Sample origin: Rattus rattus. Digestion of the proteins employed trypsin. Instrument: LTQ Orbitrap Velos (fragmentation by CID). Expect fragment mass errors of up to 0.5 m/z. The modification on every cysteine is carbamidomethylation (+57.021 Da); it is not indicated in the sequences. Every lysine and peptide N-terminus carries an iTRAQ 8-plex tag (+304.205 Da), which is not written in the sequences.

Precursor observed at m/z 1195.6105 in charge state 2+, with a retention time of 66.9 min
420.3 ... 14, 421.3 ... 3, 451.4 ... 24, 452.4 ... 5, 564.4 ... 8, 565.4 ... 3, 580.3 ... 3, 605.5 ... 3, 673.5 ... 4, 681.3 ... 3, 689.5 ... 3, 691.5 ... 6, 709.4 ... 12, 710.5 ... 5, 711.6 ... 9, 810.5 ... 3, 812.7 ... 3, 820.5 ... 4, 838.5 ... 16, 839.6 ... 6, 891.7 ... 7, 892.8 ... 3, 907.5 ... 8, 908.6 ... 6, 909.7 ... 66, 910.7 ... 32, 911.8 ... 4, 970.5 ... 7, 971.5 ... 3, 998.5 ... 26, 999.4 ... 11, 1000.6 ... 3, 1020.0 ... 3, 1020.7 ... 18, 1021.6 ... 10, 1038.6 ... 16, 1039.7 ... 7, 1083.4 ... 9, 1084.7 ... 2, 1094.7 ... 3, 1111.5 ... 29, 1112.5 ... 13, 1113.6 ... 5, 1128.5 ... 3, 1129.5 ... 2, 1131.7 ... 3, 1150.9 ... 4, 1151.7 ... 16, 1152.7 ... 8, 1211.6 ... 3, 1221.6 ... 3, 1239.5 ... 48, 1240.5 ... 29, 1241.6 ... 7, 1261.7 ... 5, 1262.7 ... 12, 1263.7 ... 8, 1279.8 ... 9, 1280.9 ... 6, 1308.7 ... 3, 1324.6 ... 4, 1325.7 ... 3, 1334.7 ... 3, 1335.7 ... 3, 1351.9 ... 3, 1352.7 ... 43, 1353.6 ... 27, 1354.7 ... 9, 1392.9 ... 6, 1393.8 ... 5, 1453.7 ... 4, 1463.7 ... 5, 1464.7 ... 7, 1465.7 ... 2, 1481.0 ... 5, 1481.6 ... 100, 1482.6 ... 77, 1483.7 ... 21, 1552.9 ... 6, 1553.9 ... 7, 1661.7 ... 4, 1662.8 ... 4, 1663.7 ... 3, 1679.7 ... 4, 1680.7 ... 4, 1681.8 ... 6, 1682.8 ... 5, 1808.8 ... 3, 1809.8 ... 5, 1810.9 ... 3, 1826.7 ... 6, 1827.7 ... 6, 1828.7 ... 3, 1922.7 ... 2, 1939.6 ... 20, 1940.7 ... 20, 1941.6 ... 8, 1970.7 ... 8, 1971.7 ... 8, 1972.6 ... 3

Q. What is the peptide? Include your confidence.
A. DCEECIQLEPTFIK
Match confidence: 99%

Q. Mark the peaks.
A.
| m/z | ion |
|---|---|
| 420.3 | b_1 |
| 421.3 | b_1 isotope |
| 451.4 | y_1 |
| 452.4 | y_1 isotope |
| 564.4 | y_2 |
| 565.4 | y_2 isotope |
| 580.3 | b_2 |
| 681.3 | a_3 |
| 709.4 | b_3 |
| 710.5 | b_3 isotope |
| 711.6 | y_3 |
| 820.5 | b_4-H2O |
| 838.5 | b_4 |
| 839.6 | b_4 isotope |
| 891.7 | y_5-H2O |
| 892.8 | y_5-H2O isotope |
| 909.7 | y_5 |
| 910.7 | y_5 isotope |
| 970.5 | a_5 |
| 998.5 | b_5 |
| 999.4 | b_5 isotope |
| 1020.7 | y_6-H2O |
| 1038.6 | y_6 |
| 1039.7 | y_6 isotope |
| 1083.4 | a_6 |
| 1111.5 | b_6 |
| 1112.5 | b_6 isotope |
| 1151.7 | y_7 |
| 1152.7 | y_7 isotope |
| 1221.6 | b_7-H2O |
| 1239.5 | b_7 |
| 1240.5 | b_7 isotope |
| 1261.7 | y_8-H2O |
| 1262.7 | y_8-NH3 |
| 1263.7 | y_8-NH3 isotope |
| 1279.8 | y_8 |
| 1280.9 | y_8 isotope |
| 1334.7 | b_8-H2O |
| 1335.7 | b_8-NH3 |
| 1352.7 | b_8 |
| 1353.6 | b_8 isotope |
| 1392.9 | y_9 |
| 1393.8 | y_9 isotope |
| 1453.7 | a_9 |
| 1463.7 | b_9-H2O |
| 1464.7 | b_9-NH3 |
| 1465.7 | b_9-NH3 isotope |
| 1481.6 | b_9 |
| 1482.6 | b_9 isotope |
| 1552.9 | y_10 |
| 1553.9 | y_10 isotope |
| 1661.7 | b_11-H2O |
| 1679.7 | b_11 |
| 1680.7 | b_11 isotope |
| 1808.8 | b_12-H2O |
| 1809.8 | b_12-NH3 |
| 1810.9 | b_12-NH3 isotope |

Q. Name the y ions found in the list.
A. y1, y2, y3, y5, y6, y7, y8, y9 and y10.

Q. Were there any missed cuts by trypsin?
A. None present.

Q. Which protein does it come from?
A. Stress-induced-phosphoprotein 1 (Stip1, O35814, Rattus norvegicus), residues 416 to 429.

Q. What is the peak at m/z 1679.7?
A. The signal at m/z 1679.7 is annotated b_11: the first 11 residues (DCEECIQLEPT), charge 1+.